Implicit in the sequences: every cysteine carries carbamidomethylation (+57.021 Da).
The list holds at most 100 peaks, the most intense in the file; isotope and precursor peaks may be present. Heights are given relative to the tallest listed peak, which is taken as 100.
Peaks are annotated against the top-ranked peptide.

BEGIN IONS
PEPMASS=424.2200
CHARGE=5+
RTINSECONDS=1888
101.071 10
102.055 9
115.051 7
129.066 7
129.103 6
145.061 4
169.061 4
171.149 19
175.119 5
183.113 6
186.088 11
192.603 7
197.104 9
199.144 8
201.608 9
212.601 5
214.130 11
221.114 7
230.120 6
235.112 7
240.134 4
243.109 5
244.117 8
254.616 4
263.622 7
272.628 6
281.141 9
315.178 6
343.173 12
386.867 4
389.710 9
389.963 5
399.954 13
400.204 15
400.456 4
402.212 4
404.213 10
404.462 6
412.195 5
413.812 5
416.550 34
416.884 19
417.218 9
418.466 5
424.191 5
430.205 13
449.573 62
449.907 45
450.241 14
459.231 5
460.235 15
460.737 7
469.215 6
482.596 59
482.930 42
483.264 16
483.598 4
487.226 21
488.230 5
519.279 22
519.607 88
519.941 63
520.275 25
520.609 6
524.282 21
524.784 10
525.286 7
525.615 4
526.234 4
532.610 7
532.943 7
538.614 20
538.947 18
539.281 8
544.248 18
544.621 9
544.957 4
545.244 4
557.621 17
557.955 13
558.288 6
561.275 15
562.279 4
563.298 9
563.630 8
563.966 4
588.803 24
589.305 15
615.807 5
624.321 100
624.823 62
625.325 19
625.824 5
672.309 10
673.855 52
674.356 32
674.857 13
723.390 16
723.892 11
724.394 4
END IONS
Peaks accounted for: {"624.32": "y11++", "624.82": "y11++ isotope", "449.57": "y12+++", "482.60": "y13+++", "673.86": "y12++", "449.91": "y12+++ isotope", "482.93": "y13+++ isotope", "416.55": "y11+++", "674.36": "y12++ isotope", "588.80": "y10++", "524.28": "y9++", "487.23": "b5+", "171.15": "VV-CO internal", "625.33": "y11++ 2nd isotope", "416.88": "y11+++ isotope", "544.25": "b6+", "483.26": "y13+++ 2nd isotope", "723.39": "y13++", "589.31": "y10++ isotope", "460.24": "y8++", "450.24": "y12+++ 2nd isotope", "430.21": "b4+", "674.86": "y12++ 2nd isotope", "343.17": "b3+", "723.89": "y13++ isotope", "214.13": "b2+", "186.09": "GQ internal", "524.78": "y9++ isotope", "101.07": "immonium Q", "672.31": "b7+", "417.22": "y11+++ 2nd isotope", "563.30": "y16+++", "102.06": "immonium E", "197.10": "b2-NH3+", "199.14": "VV internal", "563.63": "y16+++ isotope", "244.12": "b5++", "115.05": "GG internal", "263.62": "b6-H2O++", "525.29": "y9++ 2nd isotope", "235.11": "b5-H2O++", "460.74": "y8++ isotope", "315.18": "a3+", "272.63": "b6++", "469.22": "b5-H2O+", "625.82": "y11++ 3rd isotope", "615.81": "y11-NH3++", "243.11": "GGQ internal", "488.23": "b5+ isotope", "412.20": "b4-H2O+", "175.12": "y1+", "459.23": "a5+", "145.06": "SG internal", "402.21": "a4+", "526.23": "b6-H2O+", "483.60": "y13+++ 3rd isotope", "563.97": "y16+++ 2nd isotope", "724.39": "y13++ 2nd isotope"}
Best match: GRESGGQVVAEKGRETETAR, probability 99%
Chemical formula: C84H145N31O33
Share of listed intensity explained: 66%

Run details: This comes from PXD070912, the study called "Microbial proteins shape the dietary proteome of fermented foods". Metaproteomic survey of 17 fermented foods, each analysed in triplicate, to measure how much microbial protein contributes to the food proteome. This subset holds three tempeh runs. Conditions of this sample: material: tempeh; extract: SDS lysate, S-Trap tryptic peptides. Cleavage enzyme: trypsin. The peptide ions were fragmented by HCD; the mass spectrometer was Orbitrap Exploris 480.